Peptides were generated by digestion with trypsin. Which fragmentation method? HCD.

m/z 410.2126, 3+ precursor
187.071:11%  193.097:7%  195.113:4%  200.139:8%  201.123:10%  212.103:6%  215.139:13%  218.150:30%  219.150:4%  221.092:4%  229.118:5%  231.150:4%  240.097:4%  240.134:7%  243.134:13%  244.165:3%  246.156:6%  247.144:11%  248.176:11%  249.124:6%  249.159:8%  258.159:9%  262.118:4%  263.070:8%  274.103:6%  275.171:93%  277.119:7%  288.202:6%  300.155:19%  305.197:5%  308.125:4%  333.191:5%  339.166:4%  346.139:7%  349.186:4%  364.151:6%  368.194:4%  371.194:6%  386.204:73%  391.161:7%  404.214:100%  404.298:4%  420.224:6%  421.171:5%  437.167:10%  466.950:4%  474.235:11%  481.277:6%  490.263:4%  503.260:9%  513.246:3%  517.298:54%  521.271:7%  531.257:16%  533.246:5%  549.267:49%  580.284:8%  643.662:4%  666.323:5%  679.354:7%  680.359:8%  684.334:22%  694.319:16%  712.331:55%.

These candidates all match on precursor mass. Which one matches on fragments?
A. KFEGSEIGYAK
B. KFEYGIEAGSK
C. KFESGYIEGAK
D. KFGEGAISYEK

(C)
b and y ions matched to peaks: 3 for A, 0 for B, 7 for C and 1 for D.

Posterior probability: 0.99
Ion assignments:
404.214,y(4)
275.171,y(3)
386.204,y(4)-H2O
712.331,b(6)
517.298,y(5)
549.267,b(5)
218.150,y(2)
684.334,a(6)
300.155,IEG internal
531.257,b(5)-H2O
694.319,b(6)-H2O
215.139,IE-CO internal
243.134,IE internal
187.071,EG internal
474.235,b(4)-H2O
248.176,a(2)
201.123,y(2)-NH3
437.167,ESGY internal
258.159,b(2)-H2O
200.139,y(2)-H2O
680.359,y(6)
346.139,FES-H2O internal
193.097,GY-CO internal
277.119,FE internal
521.271,a(5)
249.124,FE-CO internal
274.103,ESG internal
371.194,IEGA internal
364.151,FES internal
421.171,FESG internal
533.246,b(10)-NH3++
308.125,SGY internal
221.092,GY internal